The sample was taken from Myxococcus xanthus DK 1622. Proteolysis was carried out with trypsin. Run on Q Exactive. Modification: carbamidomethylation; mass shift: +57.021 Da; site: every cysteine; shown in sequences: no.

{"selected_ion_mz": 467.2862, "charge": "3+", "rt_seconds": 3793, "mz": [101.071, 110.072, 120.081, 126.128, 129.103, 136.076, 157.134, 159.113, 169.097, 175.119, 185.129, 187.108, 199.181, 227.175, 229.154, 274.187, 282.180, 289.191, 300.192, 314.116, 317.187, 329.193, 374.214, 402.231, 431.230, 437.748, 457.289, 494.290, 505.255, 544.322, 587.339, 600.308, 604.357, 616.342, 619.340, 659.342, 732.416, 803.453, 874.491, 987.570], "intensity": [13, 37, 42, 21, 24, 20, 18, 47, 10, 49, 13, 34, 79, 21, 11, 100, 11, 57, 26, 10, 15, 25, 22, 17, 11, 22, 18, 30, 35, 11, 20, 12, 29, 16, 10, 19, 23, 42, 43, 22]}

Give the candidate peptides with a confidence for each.
ILSVLAAQFKPRG
Probability correct: 99%

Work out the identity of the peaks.
329.193 is y3, 457.289 is y4, 604.357 is y5, 732.416 is y6, 803.453 is y7, 402.231 is y7^2+, 874.491 is y8, 437.748 is y8^2+, 987.570 is y9, 494.290 is y9^2+, 587.339 is y11^2+, 227.175 is b2, 199.181 is a2, 282.180 is int LSV-18, 300.192 is int LSV, 101.071 is imm. Q, 120.081 is imm. F

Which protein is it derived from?
Transcriptional regulator (MXAN_6103, Q1CZD5), residues 109 to 121.

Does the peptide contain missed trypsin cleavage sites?
The chain stayed uncut after R12, which makes 1.

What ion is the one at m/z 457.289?
m/z: 457.289 | Ion: y4 | Description: the last 4 residues (KPRG), charge 1+